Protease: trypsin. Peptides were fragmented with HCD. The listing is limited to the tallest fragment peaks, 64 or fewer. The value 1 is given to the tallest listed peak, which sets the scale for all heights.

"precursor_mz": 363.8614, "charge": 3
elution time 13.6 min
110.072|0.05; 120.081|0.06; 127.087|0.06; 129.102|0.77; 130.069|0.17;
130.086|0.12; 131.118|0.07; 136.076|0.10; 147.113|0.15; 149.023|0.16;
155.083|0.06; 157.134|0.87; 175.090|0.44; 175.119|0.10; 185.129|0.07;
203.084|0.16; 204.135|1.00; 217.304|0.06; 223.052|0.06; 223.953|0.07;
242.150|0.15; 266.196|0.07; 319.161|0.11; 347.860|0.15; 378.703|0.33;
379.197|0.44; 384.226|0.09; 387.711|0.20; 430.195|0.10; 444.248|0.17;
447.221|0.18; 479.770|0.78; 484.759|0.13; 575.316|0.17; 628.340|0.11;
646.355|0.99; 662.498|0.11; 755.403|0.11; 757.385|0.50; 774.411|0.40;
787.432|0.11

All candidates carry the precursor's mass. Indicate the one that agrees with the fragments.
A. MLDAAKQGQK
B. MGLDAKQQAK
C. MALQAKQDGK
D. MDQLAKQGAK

C
Matched b and y ions per candidate: 2 for A, 2 for B, 11 for C and 2 for D.

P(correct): 0.99
Fragment assignments: 129.102 y1-H2O, 130.086 y1-NH3, 147.113 y1, 157.134 internal AL-CO, 175.090 a2, 185.129 internal AL, 203.084 b2, 204.135 y2, 242.150 internal LQ, 319.161 y3, 378.703 y7-H2O 2+, 379.197 y7-NH3 2+, 384.226 internal ALQA, 387.711 y7 2+, 430.195 y4-NH3, 444.248 y8 2+, 447.221 y4, 479.770 y9 2+, 575.316 y5, 628.340 y6-H2O, 646.355 y6, 757.385 y7-NH3, 774.411 y7